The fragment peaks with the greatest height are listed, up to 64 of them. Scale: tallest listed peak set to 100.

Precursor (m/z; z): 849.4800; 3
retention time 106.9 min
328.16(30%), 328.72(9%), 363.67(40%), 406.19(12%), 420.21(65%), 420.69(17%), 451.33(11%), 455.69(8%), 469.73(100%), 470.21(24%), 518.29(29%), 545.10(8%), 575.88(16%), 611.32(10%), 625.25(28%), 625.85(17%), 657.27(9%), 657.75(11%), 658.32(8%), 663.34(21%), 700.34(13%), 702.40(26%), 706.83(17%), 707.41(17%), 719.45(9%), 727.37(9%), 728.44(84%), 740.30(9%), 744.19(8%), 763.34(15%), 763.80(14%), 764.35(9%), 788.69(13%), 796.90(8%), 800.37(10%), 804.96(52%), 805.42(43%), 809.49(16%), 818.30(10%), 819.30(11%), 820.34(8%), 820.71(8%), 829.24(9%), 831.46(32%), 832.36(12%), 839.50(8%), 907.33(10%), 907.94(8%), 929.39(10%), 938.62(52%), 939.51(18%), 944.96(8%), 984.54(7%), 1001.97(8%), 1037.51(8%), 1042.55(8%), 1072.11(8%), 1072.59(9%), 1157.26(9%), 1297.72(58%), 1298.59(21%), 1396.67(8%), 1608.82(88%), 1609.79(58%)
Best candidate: (tmtpro)-GGVHALVPDVPSALAEAIAALRD
Posterior probability: 99%
Error: -0.3 ppm; Intensity explained: 56%; Bond coverage: 13 of 22; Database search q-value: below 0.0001; Protein: Formiminoglutamic iminohydrolase (KY5_3256c, A0A291QA06); Protein positions: 433-455; Organism: Streptomyces formicae; Neutral mass: 2545.418 Da
Ions assigned: 328.16 = b4++; 363.67 = b5++; 420.21 = b6++; 469.73 = b7++; 518.29 = b3; 545.10 = y5; 575.88 = b9++; 625.25 = b10++; 744.19 = b13-H2O++; 804.96 = y16++; 809.49 = b14++; 839.50 = b6; 929.39 = y9; 938.62 = b7; 939.51 = b7 iso1; 944.96 = b17++; 1001.97 = b18++; 1037.51 = b19++; 1042.55 = y10; 1072.59 = b20++; 1297.72 = y13; 1298.59 = y13 iso1; 1396.67 = y14; 1608.82 = y16; 1609.79 = y16 iso1

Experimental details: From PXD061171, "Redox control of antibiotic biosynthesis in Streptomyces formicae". In terms of species, the sample is from Streptomyces formicae. Sample conditions: material: whole-cell biomass; medium: SFM agar; time: 5 days growth. Proteins were digested with trypsin. For these measurements the instrument was Orbitrap Eclipse and fragmentation was done by CID. Expect fragment mass errors of up to 0.5 m/z.